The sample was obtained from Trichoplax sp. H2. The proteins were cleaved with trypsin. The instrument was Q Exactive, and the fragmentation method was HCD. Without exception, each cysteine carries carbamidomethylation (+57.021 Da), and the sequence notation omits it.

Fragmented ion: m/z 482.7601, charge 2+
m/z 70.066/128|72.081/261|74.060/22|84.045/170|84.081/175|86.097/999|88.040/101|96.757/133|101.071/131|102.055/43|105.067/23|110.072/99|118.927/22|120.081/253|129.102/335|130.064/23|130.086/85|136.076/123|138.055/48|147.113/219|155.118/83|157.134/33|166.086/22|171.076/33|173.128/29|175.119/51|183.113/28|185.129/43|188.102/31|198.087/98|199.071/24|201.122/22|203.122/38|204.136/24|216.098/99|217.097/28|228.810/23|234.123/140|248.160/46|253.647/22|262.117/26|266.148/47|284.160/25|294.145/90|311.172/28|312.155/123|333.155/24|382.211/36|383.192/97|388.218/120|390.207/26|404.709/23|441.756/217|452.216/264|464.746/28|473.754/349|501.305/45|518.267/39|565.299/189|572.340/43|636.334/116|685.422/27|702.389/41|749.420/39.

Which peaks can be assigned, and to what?
147.113 (y1), 248.160 (y2), 452.216 (y4), 565.299 (y5), 636.334 (y6), 749.420 (y7), 216.098 (b2), 129.102 (y1-H2O), 130.086 (y1-NH3), 388.218 (y4-CH4SO), 501.305 (y5-CH4SO), 572.340 (y6-CH4SO), 685.422 (y7-CH4SO), 198.087 (b2-H2O), 199.071 (b2-NH3), 311.172 (b3-H2O), 312.155 (b3-NH3), 382.211 (b4-H2O), 383.192 (b4-NH3), 101.071 (a1), 188.102 (a2), 473.754 (p-H2O^2), 157.134 (internal LA-CO), 173.128 (internal SL-CO), 183.113 (internal SL-H2O), 185.129 (internal LA), 201.122 (internal SL), 74.060 (immonium T), 84.045 (immonium Q-NH3), 84.081 (immonium K-NH3), 86.097 (immonium L/I)

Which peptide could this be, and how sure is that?
QSLALGM[Oxidation]TK (prob. 0.99)

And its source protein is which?
Aminopeptidase (TRIADDRAFT_36517, B3S7T8, Trichoplax adhaerens), residues 592 to 600.